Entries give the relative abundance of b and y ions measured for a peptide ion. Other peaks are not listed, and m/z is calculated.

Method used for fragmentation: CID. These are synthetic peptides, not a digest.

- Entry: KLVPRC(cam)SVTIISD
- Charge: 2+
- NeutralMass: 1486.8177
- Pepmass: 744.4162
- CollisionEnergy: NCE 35
m/e	height	label
1359.730	4.0	y12
1267.755	3.0	b11
1246.646	6.0	y11
1154.671	15.0	b10
1147.578	20.0	y10
1041.587	4.0	b9
940.540	10.0	b8
841.471	1.0	b7
680.369	3.0	y12 2+
677.897	50.0	b12 2+
647.361	1.0	y6
634.381	100.0	b11 2+
623.827	1.0	y11 2+
594.409	2.0	b5
577.839	57.0	b10 2+
574.292	1.0	y10 2+
548.293	2.0	y5
521.297	7.0	b9 2+
470.773	1.0	b8 2+
341.255	4.0	b3
334.161	3.0	y3
$$$$

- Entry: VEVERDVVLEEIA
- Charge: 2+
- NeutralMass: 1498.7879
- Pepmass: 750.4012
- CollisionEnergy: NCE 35
m/e	height	label
1297.663	18.0	b11
1168.621	21.0	b10
1039.578	30.0	b9
926.494	31.0	b8
827.426	11.0	b7
728.357	8.0	b6
705.877	45.0	b12 2+
700.867	1.0	y12 2+
673.377	8.0	y6
649.335	100.0	b11 2+
636.346	4.0	y11 2+
613.330	2.0	b5
584.814	9.0	b10 2+
574.308	15.0	y5
520.293	2.0	b9 2+
461.224	8.0	y4
457.229	2.0	b4
332.182	4.0	y3
$$$$

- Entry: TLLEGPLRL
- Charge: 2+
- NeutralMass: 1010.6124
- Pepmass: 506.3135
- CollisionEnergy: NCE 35
m/e	height	label
880.525	5.0	b8
797.488	100.0	y7
724.424	5.0	b7
684.404	70.0	y6
555.361	86.0	y5
514.287	3.0	b5
498.340	36.0	y4
457.266	47.0	b4
455.790	5.0	y8 2+
440.766	66.0	b8 2+
401.287	2.0	y3
399.248	72.0	y7 2+
328.223	31.0	b3
288.203	10.0	y2
215.139	65.0	b2
$$$$

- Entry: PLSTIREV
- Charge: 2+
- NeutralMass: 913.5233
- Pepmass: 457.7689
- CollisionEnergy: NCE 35
m/e	height	label
817.478	8.0	y7
797.452	2.0	b7
704.394	100.0	y6
668.409	4.0	b6
617.362	11.0	y5
516.314	9.0	y4
409.243	1.0	y7 2+
403.230	6.0	y3
399.224	21.0	b4
334.708	2.0	b6 2+
298.176	7.0	b3
247.129	3.0	y2
211.144	27.0	b2
$$$$

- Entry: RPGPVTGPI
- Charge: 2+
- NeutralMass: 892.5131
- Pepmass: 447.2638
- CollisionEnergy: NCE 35
m/e	height	label
665.373	100.0	b7
640.366	67.0	y7
608.352	67.0	b6
583.345	3.0	y6
507.304	78.0	b5
387.224	51.0	y4
381.716	91.0	b8 2+
333.190	9.0	b7 2+
311.183	4.0	b3
286.176	43.0	y3
254.161	99.0	b2
229.155	86.0	y2
$$$$